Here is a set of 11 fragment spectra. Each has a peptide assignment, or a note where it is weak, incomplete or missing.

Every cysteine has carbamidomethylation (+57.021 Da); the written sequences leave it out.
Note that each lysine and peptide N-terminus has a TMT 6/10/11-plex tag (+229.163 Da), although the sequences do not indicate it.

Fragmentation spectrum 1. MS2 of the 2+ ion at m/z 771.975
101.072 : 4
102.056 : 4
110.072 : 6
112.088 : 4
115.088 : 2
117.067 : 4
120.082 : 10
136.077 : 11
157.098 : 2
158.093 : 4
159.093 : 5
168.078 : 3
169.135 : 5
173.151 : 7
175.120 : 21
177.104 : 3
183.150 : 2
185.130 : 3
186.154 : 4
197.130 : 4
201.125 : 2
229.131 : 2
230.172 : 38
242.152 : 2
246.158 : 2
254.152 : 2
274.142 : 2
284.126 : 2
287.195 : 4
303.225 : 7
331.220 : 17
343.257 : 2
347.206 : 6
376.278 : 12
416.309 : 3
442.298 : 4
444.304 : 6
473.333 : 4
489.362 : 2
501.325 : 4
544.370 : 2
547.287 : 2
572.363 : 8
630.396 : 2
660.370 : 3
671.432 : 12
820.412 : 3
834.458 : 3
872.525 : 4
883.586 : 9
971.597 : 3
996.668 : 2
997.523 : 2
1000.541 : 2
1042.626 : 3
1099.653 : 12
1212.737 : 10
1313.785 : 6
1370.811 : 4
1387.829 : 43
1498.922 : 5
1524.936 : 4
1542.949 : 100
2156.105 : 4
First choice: TIGAVVLLAETAR, almost certain
Monoisotopic mass: 1541.9344 Da | Bonds covered: 10 of 12
Fragment annotation: 1542.949 (p), 230.172 (tag ion), 175.120 (y(1)), 331.220 (b(1)), 1099.653 (y(11)), 671.432 (b(5)), 1212.737 (y(12)), 883.586 (b(7)), 572.363 (b(4)), 303.225 (a(1)), 347.206 (y(3)), 444.304 (b(2)), 473.333 (a(3)), 501.325 (b(3)), 158.093 (y(1)-NH3), 112.088 (R-NH3 immonium), 102.056 (E immonium), 872.525 (y(8)), 416.309 (a(2)), 971.597 (y(9)), 1042.626 (y(10)), 660.370 (y(6)), 246.158 (y(2)), 229.131 (y(2)-NH3), 544.370 (a(4)), 996.668 (b(8)), 547.287 (y(5)), 242.152 (IGA internal)

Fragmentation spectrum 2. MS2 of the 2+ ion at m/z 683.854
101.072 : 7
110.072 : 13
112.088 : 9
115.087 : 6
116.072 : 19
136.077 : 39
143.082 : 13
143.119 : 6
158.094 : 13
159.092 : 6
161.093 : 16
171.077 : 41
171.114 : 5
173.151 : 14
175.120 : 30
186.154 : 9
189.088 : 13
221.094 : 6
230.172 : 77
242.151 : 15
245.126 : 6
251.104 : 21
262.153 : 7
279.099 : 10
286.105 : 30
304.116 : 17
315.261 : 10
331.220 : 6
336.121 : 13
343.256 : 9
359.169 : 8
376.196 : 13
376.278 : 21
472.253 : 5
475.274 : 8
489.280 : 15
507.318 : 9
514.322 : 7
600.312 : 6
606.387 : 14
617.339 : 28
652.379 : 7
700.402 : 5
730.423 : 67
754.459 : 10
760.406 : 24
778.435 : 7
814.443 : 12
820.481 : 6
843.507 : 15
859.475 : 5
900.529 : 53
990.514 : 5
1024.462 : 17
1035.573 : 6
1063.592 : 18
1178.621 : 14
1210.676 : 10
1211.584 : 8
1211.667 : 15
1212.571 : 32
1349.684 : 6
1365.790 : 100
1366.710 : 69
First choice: IGNWNYGTGR, highly likely
Monoisotopic mass: 1365.6992 Da | Bonds covered: 5 of 9
Fragment annotation: 230.172 (tag ion), 1366.710 (p), 136.077 (Y immonium), 175.120 (y(1)), 1024.462 (y(9)), 158.094 (y(1)-NH3), 814.443 (b(5)), 315.261 (a(1)), 343.256 (b(1)), 112.088 (R-NH3 immonium), 514.322 (b(3)), 159.092 (W immonium), 700.402 (b(4))

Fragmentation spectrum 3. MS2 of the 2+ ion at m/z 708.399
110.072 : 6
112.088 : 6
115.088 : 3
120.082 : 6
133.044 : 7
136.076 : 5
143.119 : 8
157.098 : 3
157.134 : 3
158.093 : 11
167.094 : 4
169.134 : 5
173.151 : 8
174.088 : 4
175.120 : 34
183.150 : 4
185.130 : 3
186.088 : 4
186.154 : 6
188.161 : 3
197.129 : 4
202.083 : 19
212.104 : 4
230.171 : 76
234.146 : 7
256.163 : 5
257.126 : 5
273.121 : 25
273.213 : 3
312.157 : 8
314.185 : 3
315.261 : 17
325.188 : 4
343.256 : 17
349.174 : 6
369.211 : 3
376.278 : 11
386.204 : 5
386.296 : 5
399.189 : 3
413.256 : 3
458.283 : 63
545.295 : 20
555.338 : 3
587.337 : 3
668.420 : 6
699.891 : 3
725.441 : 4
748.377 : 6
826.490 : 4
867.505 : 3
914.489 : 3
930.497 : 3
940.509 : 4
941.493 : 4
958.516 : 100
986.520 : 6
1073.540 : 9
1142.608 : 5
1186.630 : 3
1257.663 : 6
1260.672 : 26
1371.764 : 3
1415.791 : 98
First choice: IDPIGTCVGVR, almost certain
Monoisotopic mass: 1414.7805 Da | Bonds covered: 9 of 10
Fragment annotation: 958.516 (y(9)), 1415.791 (p), 230.171 (tag ion), 458.283 (b(2)), 175.120 (y(1)), 315.261 (a(1)), 343.256 (b(1)), 158.093 (y(1)-NH3), 1073.540 (y(10)), 133.044 (C(cam) immonium), 668.420 (b(4)), 748.377 (y(7)), 112.088 (R-NH3 immonium), 986.520 (b(7)), 1142.608 (b(9)), 826.490 (b(6)), 941.493 (y(9)-NH3), 725.441 (b(5)), 940.509 (y(9)-H2O), 555.338 (b(3)), 314.185 (y(3)-NH3), 413.256 (y(4)-NH3), 157.098 (VG internal), 699.891 (p-NH3++)

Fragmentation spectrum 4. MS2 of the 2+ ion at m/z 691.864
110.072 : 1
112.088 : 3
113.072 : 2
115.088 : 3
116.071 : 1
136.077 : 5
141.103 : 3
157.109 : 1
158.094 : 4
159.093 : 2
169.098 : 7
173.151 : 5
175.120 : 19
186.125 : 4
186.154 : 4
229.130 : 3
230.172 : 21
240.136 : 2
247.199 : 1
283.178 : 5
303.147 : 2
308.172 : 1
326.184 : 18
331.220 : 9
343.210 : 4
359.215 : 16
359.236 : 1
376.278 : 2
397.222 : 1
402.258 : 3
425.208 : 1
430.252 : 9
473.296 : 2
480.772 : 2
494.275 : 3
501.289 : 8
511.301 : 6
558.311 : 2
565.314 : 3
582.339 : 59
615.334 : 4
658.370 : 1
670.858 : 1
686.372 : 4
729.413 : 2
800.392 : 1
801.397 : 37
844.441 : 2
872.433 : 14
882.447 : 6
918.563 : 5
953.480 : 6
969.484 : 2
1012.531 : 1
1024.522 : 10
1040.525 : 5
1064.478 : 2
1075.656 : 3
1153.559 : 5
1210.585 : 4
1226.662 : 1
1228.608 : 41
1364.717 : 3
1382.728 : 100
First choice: EAAGGADAPAPAR, almost certain
Monoisotopic mass: 1381.7153 Da | Bonds covered: 11 of 12
Fragment annotation: 1382.728 (p), 582.339 (y(6)), 801.397 (b(7)), 230.172 (tag ion), 175.120 (y(1)), 326.184 (y(3)-NH3), 359.215 (b(1)), 872.433 (b(8)), 1024.522 (y(12)), 430.252 (b(2)), 331.220 (a(1)), 501.289 (b(3)), 169.098 (AP internal), 882.447 (y(10)), 511.301 (y(5)), 953.480 (y(11)), 1040.525 (b(10)), 343.210 (y(3)), 158.094 (y(1)-NH3), 615.334 (b(5)), 686.372 (b(6)), 112.088 (R-NH3 immonium), 494.275 (y(5)-NH3), 402.258 (a(2)), 141.103 (AP-CO internal), 229.130 (y(2)-NH3), 565.314 (y(6)-NH3), 473.296 (a(3)), 558.311 (b(4)), 844.441 (a(8)), 240.136 (APA internal), 969.484 (b(9)), 397.222 (y(4)-NH3), 157.109 (y(1)-H2O), 1012.531 (a(10))

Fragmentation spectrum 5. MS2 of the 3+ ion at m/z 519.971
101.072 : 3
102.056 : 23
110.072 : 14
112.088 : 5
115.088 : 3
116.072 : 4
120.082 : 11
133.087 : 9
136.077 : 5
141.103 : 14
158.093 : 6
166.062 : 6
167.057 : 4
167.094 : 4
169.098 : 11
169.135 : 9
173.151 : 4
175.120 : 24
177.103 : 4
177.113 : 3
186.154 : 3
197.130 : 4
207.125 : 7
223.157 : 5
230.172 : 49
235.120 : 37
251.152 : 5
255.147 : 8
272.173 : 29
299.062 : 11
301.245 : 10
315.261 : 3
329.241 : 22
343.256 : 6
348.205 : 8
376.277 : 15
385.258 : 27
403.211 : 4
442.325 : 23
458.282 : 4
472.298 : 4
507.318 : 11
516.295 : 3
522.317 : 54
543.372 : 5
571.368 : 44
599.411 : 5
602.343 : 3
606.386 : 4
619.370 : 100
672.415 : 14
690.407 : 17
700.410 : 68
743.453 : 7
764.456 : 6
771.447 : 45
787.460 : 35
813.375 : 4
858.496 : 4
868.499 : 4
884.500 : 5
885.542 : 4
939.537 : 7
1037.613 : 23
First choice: VIEEAPAPHIPR, about even; else VLEEAPAPHIPR, about even
The I/L forms fit the peaks equally well.
Fragment annotation, assuming the first: 619.370 (y(5)), 700.410 (b(4)), 522.317 (y(4)), 230.172 (tag ion), 771.447 (b(5)), 571.368 (b(3)), 235.120 (PH internal), 787.460 (y(7)), 272.173 (y(2)), 385.258 (y(3)), 175.120 (y(1)), 442.325 (b(2)), 102.056 (E immonium), 329.241 (b(1)), 690.407 (y(6)), 141.103 (AP-CO internal), 672.415 (a(4)), 110.072 (H immonium), 169.098 (AP internal), 301.245 (a(1)), 348.205 (PHI internal), 255.147 (y(2)-NH3), 743.453 (a(5)), 939.537 (b(7)), 207.125 (PH-CO internal), 158.093 (y(1)-NH3), 543.372 (a(3)), 223.157 (HI-CO internal), 112.088 (R-NH3 immonium), 251.152 (HI internal), 403.211 (PAPH internal), 858.496 (y(8)), 868.499 (b(6)), 516.295 (PAPHI internal), 602.343 (y(5)-NH3)

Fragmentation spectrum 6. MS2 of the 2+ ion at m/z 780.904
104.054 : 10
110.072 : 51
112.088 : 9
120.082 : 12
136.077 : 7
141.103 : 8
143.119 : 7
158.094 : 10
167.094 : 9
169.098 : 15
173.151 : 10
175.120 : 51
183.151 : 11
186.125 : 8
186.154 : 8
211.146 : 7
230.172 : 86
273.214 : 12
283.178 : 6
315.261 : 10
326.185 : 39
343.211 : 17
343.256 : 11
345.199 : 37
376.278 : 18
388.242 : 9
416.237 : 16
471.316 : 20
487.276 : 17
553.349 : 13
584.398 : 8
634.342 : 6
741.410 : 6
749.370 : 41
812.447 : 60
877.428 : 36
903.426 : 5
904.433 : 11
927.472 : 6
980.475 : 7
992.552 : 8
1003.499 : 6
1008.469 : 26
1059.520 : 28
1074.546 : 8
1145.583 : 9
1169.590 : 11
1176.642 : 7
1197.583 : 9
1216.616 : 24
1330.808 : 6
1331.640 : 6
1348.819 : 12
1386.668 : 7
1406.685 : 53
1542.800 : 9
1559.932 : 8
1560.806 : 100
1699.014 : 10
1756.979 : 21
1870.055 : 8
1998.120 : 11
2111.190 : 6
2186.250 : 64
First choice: DAAFDAGMPIPAR, almost certain
Monoisotopic mass: 1559.7969 Da | Bonds covered: 10 of 12
Fragment annotation: 1560.806 (p), 230.172 (tag ion), 812.447 (y(8)), 175.120 (y(1)), 749.370 (b(5)), 326.185 (y(3)-NH3), 345.199 (b(1)), 877.428 (b(7)), 1008.469 (b(8)), 1216.616 (y(12)), 487.276 (b(3)), 343.211 (y(3)), 416.237 (b(2)), 553.349 (y(5)), 120.082 (F immonium), 158.094 (y(1)-NH3), 104.054 (M immonium), 1145.583 (y(11)), 112.088 (R-NH3 immonium), 388.242 (a(2)), 1074.546 (y(10)), 980.475 (a(8)), 634.342 (b(4)), 927.472 (y(9)), 741.410 (y(7))

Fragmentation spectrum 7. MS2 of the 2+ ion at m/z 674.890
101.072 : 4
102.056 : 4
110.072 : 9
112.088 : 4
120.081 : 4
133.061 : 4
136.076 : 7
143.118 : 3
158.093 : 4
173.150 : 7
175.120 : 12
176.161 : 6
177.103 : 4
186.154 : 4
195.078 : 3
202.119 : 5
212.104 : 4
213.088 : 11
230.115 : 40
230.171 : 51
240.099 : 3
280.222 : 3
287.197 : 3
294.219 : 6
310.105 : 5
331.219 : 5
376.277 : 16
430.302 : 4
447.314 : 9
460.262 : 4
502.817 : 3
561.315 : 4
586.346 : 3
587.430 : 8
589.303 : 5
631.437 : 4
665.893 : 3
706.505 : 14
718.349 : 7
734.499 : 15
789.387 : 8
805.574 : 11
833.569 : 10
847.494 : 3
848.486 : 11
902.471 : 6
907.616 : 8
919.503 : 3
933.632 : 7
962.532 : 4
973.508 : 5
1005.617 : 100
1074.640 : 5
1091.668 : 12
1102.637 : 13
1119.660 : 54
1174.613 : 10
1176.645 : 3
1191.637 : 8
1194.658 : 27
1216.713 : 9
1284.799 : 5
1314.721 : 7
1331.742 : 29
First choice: TEEEALAK, highly likely
Monoisotopic mass: 1347.7651 Da | Bonds covered: 7 of 7
Fragment annotation: 230.171 (tag ion), 376.277 (y(1)), 447.314 (y(2)), 789.387 (b(5)), 718.349 (b(4)), 902.471 (b(6)), 973.508 (b(7)), 589.303 (b(3)), 331.219 (b(1)), 631.437 (y(4)), 460.262 (b(2)), 561.315 (a(3)), 102.056 (E immonium), 665.893 (p-H2O++)

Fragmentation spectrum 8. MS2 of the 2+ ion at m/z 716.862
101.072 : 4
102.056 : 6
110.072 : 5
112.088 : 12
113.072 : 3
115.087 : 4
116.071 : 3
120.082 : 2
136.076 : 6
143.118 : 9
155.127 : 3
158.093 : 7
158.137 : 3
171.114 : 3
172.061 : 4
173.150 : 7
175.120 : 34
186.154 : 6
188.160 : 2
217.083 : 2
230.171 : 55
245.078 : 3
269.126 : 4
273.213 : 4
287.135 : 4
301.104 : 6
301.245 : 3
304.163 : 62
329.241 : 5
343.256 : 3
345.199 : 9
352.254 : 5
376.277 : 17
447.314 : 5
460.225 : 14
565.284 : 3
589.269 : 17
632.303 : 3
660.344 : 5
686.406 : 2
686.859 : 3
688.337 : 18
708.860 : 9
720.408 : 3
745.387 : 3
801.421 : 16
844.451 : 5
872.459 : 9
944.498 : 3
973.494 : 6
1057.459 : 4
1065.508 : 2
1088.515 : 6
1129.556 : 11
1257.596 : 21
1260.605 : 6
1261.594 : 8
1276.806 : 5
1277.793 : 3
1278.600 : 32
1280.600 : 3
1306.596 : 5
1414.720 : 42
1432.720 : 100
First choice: DDEVIAAADER, almost certain
Monoisotopic mass: 1431.7044 Da | Bonds covered: 8 of 10
Fragment annotation: 1432.720 (p), 304.163 (y(2)), 230.171 (tag ion), 175.120 (y(1)), 688.337 (b(4)), 589.269 (b(3)), 801.421 (b(5)), 460.225 (b(2)), 112.088 (R-NH3 immonium), 1129.556 (b(9)), 872.459 (b(6)), 345.199 (b(1)), 158.093 (y(1)-NH3), 102.056 (E immonium), 1088.515 (y(10)), 973.494 (y(9)), 660.344 (a(4)), 844.451 (y(8)), 287.135 (y(2)-NH3), 632.303 (y(6)), 745.387 (y(7))

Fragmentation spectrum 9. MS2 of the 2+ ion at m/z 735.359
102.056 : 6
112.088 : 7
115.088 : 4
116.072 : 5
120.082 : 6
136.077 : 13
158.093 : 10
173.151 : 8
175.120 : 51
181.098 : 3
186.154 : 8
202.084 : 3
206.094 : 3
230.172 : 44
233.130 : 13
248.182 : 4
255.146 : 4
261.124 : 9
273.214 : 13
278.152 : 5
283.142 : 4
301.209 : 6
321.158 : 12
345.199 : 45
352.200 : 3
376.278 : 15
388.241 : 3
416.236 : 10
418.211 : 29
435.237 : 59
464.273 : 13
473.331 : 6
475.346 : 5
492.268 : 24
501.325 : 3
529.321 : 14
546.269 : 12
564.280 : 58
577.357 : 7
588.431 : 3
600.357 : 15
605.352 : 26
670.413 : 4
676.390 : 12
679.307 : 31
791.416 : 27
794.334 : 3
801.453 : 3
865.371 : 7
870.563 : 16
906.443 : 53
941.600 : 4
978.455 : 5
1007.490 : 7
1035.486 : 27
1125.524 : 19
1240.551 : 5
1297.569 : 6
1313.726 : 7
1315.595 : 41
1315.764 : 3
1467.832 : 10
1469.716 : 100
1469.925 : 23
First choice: DFLADDEPYR, almost certain
Monoisotopic mass: 1468.7037 Da | Bonds covered: 8 of 9
Fragment annotation: 1469.716 (p), 435.237 (y(3)), 564.280 (y(4)), 906.443 (b(6)), 175.120 (y(1)), 345.199 (b(1)), 230.172 (tag ion), 679.307 (y(5)), 418.211 (y(3)-NH3), 1035.486 (b(7)), 791.416 (b(5)), 605.352 (b(3)), 492.268 (b(2)), 1125.524 (y(9)), 136.077 (Y immonium), 233.130 (PY-CO internal), 464.273 (a(2)), 321.158 (y(2)-NH3), 676.390 (b(4)), 546.269 (y(4)-H2O), 158.093 (y(1)-NH3), 261.124 (PY internal), 865.371 (y(7)), 1007.490 (a(7)), 112.088 (R-NH3 immonium), 577.357 (a(3)), 120.082 (F immonium), 102.056 (E immonium), 978.455 (y(8)), 794.334 (y(6))

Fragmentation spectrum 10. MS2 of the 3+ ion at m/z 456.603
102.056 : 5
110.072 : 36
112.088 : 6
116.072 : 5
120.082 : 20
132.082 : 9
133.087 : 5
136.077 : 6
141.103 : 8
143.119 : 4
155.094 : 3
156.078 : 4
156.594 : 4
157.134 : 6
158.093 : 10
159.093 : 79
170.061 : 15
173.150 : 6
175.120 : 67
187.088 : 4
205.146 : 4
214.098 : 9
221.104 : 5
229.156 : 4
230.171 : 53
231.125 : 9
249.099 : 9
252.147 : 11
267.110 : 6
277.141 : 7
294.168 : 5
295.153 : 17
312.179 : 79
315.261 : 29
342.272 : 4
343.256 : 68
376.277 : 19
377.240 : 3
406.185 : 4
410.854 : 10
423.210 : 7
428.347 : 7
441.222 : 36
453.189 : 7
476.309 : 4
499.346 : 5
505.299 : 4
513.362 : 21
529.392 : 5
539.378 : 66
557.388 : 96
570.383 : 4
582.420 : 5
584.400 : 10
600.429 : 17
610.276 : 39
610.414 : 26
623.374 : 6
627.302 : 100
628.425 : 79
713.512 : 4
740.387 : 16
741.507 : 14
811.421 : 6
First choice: ILTAIWEHR, almost certain
Monoisotopic mass: 1366.7924 Da | Bonds covered: 7 of 8
Fragment annotation: 627.302 (y(4)), 557.388 (b(3)), 159.093 (W immonium), 628.425 (b(4)), 312.179 (y(2)), 343.256 (b(1)), 175.120 (y(1)), 539.378 (b(3)-H2O), 230.171 (tag ion), 610.276 (y(4)-NH3), 441.222 (y(3)), 110.072 (H immonium), 315.261 (a(1)), 610.414 (b(4)-H2O), 600.429 (a(4)), 295.153 (y(2)-NH3), 740.387 (y(5)), 741.507 (b(5)), 158.093 (y(1)-NH3), 249.099 (EH-H2O internal), 423.210 (y(3)-H2O), 428.347 (a(2)), 453.189 (WEH internal), 112.088 (R-NH3 immonium), 267.110 (EH internal), 811.421 (y(6)), 102.056 (E immonium), 294.168 (y(2)-H2O), 529.392 (a(3)), 156.594 (y(2)++), 713.512 (a(5))

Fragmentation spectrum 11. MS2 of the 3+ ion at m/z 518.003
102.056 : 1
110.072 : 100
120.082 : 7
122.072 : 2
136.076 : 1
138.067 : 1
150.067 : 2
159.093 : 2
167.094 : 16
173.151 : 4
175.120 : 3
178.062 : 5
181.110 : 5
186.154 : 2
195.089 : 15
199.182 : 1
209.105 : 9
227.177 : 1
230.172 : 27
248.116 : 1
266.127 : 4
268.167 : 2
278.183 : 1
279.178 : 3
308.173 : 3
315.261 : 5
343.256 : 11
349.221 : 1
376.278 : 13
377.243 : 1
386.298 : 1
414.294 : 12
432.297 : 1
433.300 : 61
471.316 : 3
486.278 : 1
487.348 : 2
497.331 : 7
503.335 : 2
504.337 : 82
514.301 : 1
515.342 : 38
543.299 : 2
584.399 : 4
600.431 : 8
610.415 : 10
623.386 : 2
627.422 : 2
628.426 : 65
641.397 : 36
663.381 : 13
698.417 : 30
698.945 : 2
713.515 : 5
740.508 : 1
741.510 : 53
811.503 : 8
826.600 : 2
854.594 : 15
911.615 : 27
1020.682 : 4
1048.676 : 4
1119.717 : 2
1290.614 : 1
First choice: LATLLLGHAGK, almost certain
Monoisotopic mass: 1550.9914 Da | Bonds covered: 10 of 10
Fragment annotation: 110.072 (H immonium), 504.337 (y(3)), 628.426 (b(4)), 433.300 (y(2)), 741.510 (b(5)), 515.342 (b(3)), 641.397 (y(4)), 698.417 (y(5)), 230.172 (tag ion), 911.615 (b(7)), 167.094 (GH-CO internal), 854.594 (b(6)), 195.089 (GH internal), 376.278 (y(1)), 414.294 (b(2)), 343.256 (b(1)), 610.415 (b(4)-H2O), 209.105 (HA internal), 811.503 (y(6)), 600.431 (a(4)), 497.331 (b(3)-H2O), 315.261 (a(1)), 181.110 (HA-CO internal), 713.515 (a(5)), 1020.682 (a(8)), 266.127 (GHA internal), 1048.676 (b(8)), 308.173 (LGH internal), 623.386 (y(4)-H2O), 487.348 (a(3)), 826.600 (a(6)), 1119.717 (b(9)), 227.177 (LL internal), 199.182 (LL-CO internal), 386.298 (a(2))

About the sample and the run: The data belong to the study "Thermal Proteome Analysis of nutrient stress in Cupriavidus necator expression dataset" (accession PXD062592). organism=Cupriavidus necator H16. Proteins were cut into peptides with trypsin. The instrument in this experiment was Q Exactive. The software merged each recognised isotope cluster into one peak at charge 1.